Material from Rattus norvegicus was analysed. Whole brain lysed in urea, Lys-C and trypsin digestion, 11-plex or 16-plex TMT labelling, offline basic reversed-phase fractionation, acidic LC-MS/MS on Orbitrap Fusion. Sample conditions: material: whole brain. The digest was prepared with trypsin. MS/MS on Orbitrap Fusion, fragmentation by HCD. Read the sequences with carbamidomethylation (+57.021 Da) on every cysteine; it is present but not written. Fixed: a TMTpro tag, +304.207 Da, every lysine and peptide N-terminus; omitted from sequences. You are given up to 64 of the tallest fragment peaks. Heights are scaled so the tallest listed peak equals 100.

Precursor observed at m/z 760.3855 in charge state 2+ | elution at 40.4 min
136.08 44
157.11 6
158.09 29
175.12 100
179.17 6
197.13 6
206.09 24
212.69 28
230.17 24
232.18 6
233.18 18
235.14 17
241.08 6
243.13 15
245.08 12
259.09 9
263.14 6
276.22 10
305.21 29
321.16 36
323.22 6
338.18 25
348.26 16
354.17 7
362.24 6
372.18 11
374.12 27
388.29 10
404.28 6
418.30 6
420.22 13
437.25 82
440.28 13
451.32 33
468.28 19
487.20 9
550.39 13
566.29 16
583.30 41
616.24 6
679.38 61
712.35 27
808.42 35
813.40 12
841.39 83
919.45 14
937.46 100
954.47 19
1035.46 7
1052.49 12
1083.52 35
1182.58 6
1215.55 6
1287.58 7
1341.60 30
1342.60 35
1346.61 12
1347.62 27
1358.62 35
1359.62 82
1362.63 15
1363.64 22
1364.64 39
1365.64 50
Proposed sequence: YDEEIEVYR
Posterior probability: 99%
PTMs: only the fixed ones | Calculated mass: 1518.7527 Da | Intensity explained: 63% | Protein: Transmembrane protein 201 (Tmem201, D3ZBW3) | Residues: 146-154 | Protein's organism: Rattus norvegicus | Measured neutral mass: 1518.756 Da
What each peak is:
m/z 136.08: Imm-Y
m/z 157.11: y_1-H2O
m/z 158.09: y_1-NH3
m/z 175.12: y_1
m/z 235.14: int. VY-CO
m/z 241.08: int. EE-H2O
m/z 243.13: int. EI
m/z 245.08: int. DE
m/z 259.09: int. EE
m/z 263.14: int. VY
m/z 305.21: tag ion
m/z 321.16: y_2-NH3
m/z 338.18: y_2
m/z 354.17: int. EEI-H2O
m/z 372.18: int. EEI
m/z 374.12: int. DEE
m/z 420.22: y_3-NH3
m/z 437.25: y_3
m/z 440.28: a_1
m/z 468.28: b_1
m/z 487.20: int. DEEI
m/z 566.29: y_4
m/z 583.30: b_2
m/z 679.38: y_5
m/z 712.35: b_3
m/z 808.42: y_6
m/z 813.40: a_4
m/z 841.39: b_4
m/z 919.45: y_7-H2O
m/z 937.46: y_7
m/z 954.47: b_5
m/z 1035.46: y_8-NH3
m/z 1052.49: y_8
m/z 1083.52: b_6
m/z 1182.58: b_7